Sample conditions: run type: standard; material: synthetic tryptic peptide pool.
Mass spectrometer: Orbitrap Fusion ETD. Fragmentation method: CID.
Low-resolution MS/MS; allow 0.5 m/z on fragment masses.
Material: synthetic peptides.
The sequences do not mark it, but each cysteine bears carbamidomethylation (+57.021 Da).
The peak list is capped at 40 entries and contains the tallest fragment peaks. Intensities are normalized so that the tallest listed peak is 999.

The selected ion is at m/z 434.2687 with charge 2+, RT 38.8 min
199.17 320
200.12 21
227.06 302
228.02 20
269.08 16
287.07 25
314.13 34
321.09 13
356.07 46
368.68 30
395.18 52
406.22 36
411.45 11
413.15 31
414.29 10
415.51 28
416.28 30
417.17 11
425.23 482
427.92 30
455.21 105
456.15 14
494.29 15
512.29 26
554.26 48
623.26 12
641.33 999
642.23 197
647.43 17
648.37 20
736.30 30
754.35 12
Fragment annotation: y6 at 641.33, precursor-H2O^2 at 425.23, a2 at 199.17, b2 at 227.06, y6+i at 642.23, y4 at 455.21, b4-H2O at 395.18, y5 at 554.26, y3 at 356.07, b3 at 314.13, b4 at 413.15, b5 at 512.29, y2 at 269.08, b5-H2O at 494.29, y4+i at 456.15, b4+i at 414.29
Proposed sequence: LISVVSHL
Conf.: 0.70
Other candidates: LISVVSHI (prob. 0.30)
Leucine and isoleucine cannot be told apart here.